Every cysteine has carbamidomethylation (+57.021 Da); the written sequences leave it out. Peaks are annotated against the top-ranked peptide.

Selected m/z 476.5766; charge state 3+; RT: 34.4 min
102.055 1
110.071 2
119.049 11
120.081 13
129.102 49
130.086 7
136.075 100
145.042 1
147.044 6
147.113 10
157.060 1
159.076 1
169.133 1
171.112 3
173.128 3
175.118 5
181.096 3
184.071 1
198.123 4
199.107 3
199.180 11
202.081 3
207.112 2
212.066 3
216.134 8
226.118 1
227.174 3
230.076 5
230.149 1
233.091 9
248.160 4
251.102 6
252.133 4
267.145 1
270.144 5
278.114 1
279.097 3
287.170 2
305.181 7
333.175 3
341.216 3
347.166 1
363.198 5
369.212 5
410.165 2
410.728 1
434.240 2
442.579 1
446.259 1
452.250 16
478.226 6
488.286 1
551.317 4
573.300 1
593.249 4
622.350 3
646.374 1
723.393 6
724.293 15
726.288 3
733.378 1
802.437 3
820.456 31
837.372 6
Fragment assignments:
- 147.113: y1 +K
- 248.160: y2 +T
- 305.181: y3 +G
- 452.250: y4 +F
- 551.317: y5 +V
- 622.350: y6 +A
- 723.393: y7 +T
- 820.456: y8 +P
- 410.728: y8²⁺
- 279.097: b2 +YD
- 129.102: y1-H2O
- 130.086: y1-NH3
- 230.149: y2-H2O
- 287.170: y3-H2O
- 434.240: y4-H2O
- 802.437: y8-H2O
- 251.102: a2
- 159.076: int(GT)
- 171.112: int(AV)
- 181.096: int(PT-H2O)
- 184.071: int(NS-H2O)
- 198.123: int(SK-H2O)
- 199.107: int(PT)
- 202.081: int(NS)
- 216.134: int(SK)
- 230.076: int(DN)
- 252.133: int(PTA-H2O)
- 270.144: int(PTA)
- 369.212: int(PTAV)
- 573.300: int(PTAVFG)
- 120.081: Imm-F
- 136.075: Imm-Y
ID: YDNSKPTAVFGTK
Assignment confidence: 0.99
Alternative assignments: -
Molecular formula: C64H98N16O21
Share of listed intensity explained: 73%
Precursor neutral mass: 1426.708 Da
Further peaks fit a co-eluting peptide: ILMDDTSR (2+, m/z 475.73): y1 175.118, b2 227.174, y3 363.198, y4 478.226, y5 593.249, y6 724.293, y7 837.372

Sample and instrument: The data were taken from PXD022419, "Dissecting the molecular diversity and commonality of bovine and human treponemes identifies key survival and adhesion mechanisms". Recorded for this sample: material: cell pellet. Digestion was done with trypsin. Measurements were performed with Q Exactive as the instrument.